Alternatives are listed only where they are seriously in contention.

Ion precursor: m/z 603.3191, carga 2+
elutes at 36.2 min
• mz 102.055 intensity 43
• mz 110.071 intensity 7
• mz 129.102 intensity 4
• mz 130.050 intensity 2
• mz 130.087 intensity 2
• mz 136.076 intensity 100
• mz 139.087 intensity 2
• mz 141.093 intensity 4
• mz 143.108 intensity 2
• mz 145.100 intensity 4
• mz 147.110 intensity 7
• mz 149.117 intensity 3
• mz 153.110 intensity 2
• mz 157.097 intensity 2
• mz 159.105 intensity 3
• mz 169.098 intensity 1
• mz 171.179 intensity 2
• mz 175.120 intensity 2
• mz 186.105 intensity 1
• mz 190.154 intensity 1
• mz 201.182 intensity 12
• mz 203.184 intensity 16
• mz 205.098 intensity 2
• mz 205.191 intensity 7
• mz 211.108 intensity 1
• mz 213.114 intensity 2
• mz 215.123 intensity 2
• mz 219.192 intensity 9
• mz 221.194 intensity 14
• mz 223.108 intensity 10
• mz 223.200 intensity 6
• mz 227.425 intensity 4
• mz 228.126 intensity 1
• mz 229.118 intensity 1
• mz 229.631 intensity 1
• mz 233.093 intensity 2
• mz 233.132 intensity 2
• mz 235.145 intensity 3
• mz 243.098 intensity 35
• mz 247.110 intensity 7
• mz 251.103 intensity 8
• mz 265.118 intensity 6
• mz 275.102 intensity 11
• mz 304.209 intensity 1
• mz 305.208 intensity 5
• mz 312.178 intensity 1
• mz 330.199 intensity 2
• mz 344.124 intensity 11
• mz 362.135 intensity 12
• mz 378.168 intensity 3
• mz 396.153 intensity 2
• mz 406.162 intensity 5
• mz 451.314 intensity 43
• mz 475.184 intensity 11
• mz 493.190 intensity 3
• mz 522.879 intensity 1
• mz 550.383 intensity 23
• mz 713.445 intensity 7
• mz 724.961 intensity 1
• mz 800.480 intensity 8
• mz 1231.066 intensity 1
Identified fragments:
| m/z | ion |
|---|---|
| 102.055 | imm(E) |
| 136.076 | imm(Y) |
| 223.108 | int(YS-28) |
| 243.098 | b2 |
| 251.103 | int(YS) |
| 305.208 | tag ion |
| 378.168 | a3 |
| 406.162 | b3 |
| 451.314 | y1 |
| 475.184 | b4-18 |
| 493.190 | b4 |
| 550.383 | y2 |
| 713.445 | y3 |
| 800.480 | y4 |
Peptide: [+42.0106]-AEYSYVK[+304.2054] (confidence 99%)
Modifications: acetylation on the N-terminus and an iTRAQ 8-plex tag on K7
Theoretical neutral mass: 1204.6283 Da
Explained intensity: 61%
Backbone bonds with an ion: 5 of 6
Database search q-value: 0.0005

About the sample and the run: Origin (species): Capra hircus. The sample: strain: Anhui white goat; material: ovary; itraq mix: prepubertal and pubertal ovaries. The digestion used trypsin. The data come from Q Exactive HF.